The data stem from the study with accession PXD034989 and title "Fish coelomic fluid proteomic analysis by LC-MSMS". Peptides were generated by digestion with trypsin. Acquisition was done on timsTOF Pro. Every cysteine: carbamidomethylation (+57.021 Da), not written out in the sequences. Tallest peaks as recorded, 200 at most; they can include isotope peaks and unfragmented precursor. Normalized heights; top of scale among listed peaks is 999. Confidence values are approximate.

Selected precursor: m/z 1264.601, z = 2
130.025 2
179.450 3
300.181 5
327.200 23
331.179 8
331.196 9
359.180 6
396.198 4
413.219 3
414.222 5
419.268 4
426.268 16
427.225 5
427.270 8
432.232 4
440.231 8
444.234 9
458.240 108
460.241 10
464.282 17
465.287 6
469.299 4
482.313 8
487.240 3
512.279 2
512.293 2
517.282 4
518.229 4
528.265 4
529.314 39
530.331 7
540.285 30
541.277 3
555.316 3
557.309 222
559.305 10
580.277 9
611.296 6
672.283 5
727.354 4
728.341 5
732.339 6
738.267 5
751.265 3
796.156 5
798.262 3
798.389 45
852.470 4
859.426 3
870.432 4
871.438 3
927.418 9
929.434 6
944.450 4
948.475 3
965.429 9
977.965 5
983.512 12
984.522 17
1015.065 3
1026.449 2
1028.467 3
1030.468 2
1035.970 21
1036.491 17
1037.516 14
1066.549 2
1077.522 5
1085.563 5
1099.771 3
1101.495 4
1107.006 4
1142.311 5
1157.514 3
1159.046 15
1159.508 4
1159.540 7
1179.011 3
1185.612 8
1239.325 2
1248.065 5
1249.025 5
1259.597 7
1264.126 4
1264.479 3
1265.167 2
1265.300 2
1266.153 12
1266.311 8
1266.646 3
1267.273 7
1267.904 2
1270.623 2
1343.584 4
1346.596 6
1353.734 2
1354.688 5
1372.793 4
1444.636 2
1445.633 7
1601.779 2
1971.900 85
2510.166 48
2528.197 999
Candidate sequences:
- VNLMVPDTITTWETEAFCVSSK	0.60
- another sequence or form	0.40
Ion assignments: y5 at 580.277 | y7 +AF at 798.389 | y8 +E at 927.418 | y9 +T at 1028.467 | y10 +E at 1157.514 | y11 +W at 1343.584 | y11++ at 672.283 | y12 +T at 1444.636 | y17 at 1971.900 | y18++ +V at 1035.970 | y19++ +M at 1101.495 | b3 +VNL at 327.200 | b4 +M at 458.240 | b5 +V at 557.309 | b8 +PDT at 870.432 | b9 +I at 983.512 | b11 +TT at 1185.612 | b14 +WET at 1601.779 | b4-H2O at 440.231 | b5-NH3 at 540.285 | b10-H2O at 1066.549 | b12-NH3 at 1354.688 | a5 at 529.314 | prec at 2528.197 | PDTIT internal at 528.265 | b8 isotope at 871.438